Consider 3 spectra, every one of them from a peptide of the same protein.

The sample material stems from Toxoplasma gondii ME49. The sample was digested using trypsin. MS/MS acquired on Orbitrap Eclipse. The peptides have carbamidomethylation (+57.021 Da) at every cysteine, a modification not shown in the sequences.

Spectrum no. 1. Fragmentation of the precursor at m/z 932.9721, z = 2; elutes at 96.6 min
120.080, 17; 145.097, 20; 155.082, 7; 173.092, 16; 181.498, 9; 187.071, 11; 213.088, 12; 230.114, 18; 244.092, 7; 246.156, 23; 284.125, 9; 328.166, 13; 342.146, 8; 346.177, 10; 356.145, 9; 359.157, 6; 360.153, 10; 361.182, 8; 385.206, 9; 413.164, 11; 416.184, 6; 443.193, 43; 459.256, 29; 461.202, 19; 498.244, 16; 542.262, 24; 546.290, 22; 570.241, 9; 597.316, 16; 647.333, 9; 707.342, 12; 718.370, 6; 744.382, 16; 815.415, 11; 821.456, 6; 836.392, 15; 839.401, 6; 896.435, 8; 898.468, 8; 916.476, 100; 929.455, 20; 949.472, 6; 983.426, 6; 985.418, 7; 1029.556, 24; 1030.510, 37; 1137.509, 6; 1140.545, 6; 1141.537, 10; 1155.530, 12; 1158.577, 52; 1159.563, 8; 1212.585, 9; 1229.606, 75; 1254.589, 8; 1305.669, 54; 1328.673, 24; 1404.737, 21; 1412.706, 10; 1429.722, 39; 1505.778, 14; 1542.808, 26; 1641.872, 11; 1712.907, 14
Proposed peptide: DPFTVFELPTATSPASGK
P(correct): 99%
Peak labels: 459.256 y5, 546.290 y6, 647.333 y7, 718.370 y8, 916.476 y10, 1029.556 y11, 1305.669 y13, 1404.737 y14, 1505.778 y15, 213.088 b2, 360.153 b3, 461.202 b4, 707.342 b6, 836.392 b7, 949.472 b8, 898.468 y10-H2O, 744.382 y15-H2O++, 342.146 b3-H2O, 443.193 b4-H2O, 542.262 b5-H2O, 328.166 int(PFT-H2O), 346.177 int(PFT), 120.080 imm(F)
Apparently also in the isolation window: TAGEGPEEVDVAVLTVAQTNAFVHDAR (3+, m/z 932.80): 173.092 b2, 230.114 b3, 246.156 y2, 359.157 b4, 361.182 y3, 498.244 y4, 815.415 y7, 929.455 y8, 1030.510 y9, 1229.606 y11, 1254.589 b13, 1328.673 y12, 1429.722 y13, 1542.808 y14, 1641.872 y15, 1712.907 y16

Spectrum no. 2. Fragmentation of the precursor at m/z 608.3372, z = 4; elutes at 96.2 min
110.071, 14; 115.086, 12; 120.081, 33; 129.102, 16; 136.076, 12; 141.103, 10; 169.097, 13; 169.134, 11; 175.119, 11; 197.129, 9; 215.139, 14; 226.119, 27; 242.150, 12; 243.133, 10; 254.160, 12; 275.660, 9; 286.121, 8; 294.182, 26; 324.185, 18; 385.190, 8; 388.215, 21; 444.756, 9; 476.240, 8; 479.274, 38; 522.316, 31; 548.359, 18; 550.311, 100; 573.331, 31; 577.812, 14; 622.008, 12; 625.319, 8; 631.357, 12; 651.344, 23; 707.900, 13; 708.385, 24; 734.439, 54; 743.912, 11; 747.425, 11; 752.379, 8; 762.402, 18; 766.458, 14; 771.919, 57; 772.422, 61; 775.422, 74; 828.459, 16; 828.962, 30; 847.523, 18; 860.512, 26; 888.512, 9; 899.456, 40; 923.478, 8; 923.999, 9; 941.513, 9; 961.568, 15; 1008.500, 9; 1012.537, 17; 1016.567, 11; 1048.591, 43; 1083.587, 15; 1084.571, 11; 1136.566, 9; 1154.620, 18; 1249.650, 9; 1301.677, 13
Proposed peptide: RPPQAPQIGALFAALHMSHIFK
P(correct): 99%
Peak labels: 294.182 y2, 631.357 y5, 762.402 y6, 899.456 y7, 1012.537 y8, 1083.587 y9, 1154.620 y10, 577.812 y10++, 1301.677 y11, 651.344 y11++, 707.900 y12++, 771.919 y14++, 828.459 y15++, 254.160 b2, 479.274 b4, 550.311 b5, 275.660 b5++, 324.185 b6++, 775.422 b7, 388.215 b7++, 888.512 b8, 444.756 b8++, 1016.567 b10, 129.102 y1-H2O, 522.316 a5, 747.425 a7, 860.512 a8, 141.103 int(AP-CO), 169.097 int(AP), 226.119 int(PQ), 242.150 int(QI), 110.071 imm(H), 120.081 imm(F), 772.422 y14++ 13C, 828.962 y15++ 13C

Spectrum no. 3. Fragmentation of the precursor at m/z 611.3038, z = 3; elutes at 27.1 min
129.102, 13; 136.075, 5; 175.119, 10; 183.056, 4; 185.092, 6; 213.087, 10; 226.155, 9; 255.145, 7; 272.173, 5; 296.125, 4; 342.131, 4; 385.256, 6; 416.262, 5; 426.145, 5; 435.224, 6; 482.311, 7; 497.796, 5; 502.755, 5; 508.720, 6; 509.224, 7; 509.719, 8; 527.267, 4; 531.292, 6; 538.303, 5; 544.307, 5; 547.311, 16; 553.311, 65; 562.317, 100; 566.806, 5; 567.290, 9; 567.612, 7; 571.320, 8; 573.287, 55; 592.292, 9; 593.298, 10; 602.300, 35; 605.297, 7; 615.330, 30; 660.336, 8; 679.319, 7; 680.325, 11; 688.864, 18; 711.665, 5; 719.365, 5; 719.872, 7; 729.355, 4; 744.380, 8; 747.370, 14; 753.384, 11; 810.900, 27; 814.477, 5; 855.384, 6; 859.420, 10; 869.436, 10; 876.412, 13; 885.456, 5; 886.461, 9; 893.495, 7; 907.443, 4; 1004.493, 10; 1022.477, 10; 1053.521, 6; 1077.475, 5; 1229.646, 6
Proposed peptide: GGPDEFPKKESEDLQR
P(correct): 90%
Peak labels: 175.119 y1, 416.262 y3, 531.292 y4, 660.336 y5, 747.370 y6, 876.412 y7, 1004.493 y8, 502.755 y8++, 566.806 y9++, 1229.646 y10, 615.330 y10++, 688.864 y11++, 753.384 y12++, 810.900 y13++, 859.420 y14++, 573.287 y14+++, 592.292 y15+++, 729.355 y6-H2O, 744.380 y12-H2O++, 605.297 precursor-H2O+++, 342.131 int(PDE)

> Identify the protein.
Transmembrane protein (TGME49_253370, S8GTD8).